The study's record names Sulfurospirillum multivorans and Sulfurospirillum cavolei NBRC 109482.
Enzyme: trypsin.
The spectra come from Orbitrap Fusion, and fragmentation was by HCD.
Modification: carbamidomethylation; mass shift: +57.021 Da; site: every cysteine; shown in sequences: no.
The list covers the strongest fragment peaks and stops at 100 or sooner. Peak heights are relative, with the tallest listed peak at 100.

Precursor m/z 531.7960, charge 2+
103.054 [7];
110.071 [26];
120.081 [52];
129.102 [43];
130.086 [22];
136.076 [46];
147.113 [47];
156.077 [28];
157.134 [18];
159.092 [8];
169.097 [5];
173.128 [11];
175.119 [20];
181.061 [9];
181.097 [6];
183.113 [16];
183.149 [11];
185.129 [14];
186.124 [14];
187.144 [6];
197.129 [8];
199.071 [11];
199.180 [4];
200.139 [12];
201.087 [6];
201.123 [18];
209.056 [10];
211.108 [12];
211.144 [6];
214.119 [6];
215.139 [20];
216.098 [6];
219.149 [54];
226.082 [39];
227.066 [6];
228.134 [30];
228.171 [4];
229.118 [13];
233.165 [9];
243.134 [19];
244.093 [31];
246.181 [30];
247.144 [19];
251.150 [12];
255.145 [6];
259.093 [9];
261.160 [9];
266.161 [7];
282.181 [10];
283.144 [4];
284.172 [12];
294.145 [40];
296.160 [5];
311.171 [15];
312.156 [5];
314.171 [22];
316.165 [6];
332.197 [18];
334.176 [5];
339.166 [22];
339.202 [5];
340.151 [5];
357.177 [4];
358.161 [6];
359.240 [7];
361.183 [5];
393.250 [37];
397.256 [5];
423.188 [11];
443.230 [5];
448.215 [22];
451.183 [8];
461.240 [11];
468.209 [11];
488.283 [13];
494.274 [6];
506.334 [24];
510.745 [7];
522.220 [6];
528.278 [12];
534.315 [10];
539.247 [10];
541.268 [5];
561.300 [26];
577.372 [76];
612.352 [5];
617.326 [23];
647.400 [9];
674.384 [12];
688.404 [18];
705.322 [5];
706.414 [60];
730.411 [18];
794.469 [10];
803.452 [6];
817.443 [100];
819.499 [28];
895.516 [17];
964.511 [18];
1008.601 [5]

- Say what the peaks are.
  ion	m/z
y1	147.11
y2	246.18
y3	393.25
y4	506.33
y5	577.37
y6	706.41
y7	819.50
b2	244.09
b3	357.18
y1-H2O	129.10
y1-NH3	130.09
y2-H2O	228.17
y6-H2O	688.40
b2-H2O	226.08
b2-NH3	227.07
b3-H2O	339.17
b3-NH3	340.15
b4-H2O	468.21
b5-H2O	539.25
a2	216.10
int LEA-H2O	296.16
int LEA	314.17
int ALF	332.20
int EALF	461.24
F immonium	120.08

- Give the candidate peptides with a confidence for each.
  ENLEALFVK - 99%

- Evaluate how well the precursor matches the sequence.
  Expected m/z 531.7951; deviation +1.6 ppm.